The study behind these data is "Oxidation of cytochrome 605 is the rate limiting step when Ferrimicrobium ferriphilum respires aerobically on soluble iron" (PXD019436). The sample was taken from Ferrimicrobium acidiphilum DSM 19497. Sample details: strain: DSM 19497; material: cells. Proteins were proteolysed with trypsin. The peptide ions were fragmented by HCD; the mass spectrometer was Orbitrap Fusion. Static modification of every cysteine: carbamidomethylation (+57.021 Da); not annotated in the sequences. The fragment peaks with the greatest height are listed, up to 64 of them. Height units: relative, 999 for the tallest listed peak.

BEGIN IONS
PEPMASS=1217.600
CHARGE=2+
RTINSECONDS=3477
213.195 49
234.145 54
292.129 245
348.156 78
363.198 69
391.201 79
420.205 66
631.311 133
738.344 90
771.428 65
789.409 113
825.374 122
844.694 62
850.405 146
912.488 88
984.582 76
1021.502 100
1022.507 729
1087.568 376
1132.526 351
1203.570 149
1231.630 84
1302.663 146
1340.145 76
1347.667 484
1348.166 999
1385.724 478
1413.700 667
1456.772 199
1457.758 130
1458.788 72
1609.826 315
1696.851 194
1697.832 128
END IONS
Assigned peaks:
mz,ion
234.145,y2
420.205,y4
850.405,y8
1132.526,y11
1203.570,y12
1413.700,y14
1609.826,y16
1696.851,y17
1022.507,y20^2
292.129,b3
391.201,b4
738.344,b7
825.374,b8
1021.502,b10
1231.630,b12
1302.663,b13
348.156,int(PSY)
631.311,int(PSYSPV)
Candidate: GYAVPSYSPVPLAPANPFADAN[+0.9840]SK, probability 0.85
Elemental formula: C112H164N26O35 | Matched intensity: 52% | Protein match: Periplasmic oligopeptide-binding protein (oppA, A0A0D8FXN5) | Protein positions: 391-414 | Taxon: Ferrimicrobium acidiphilum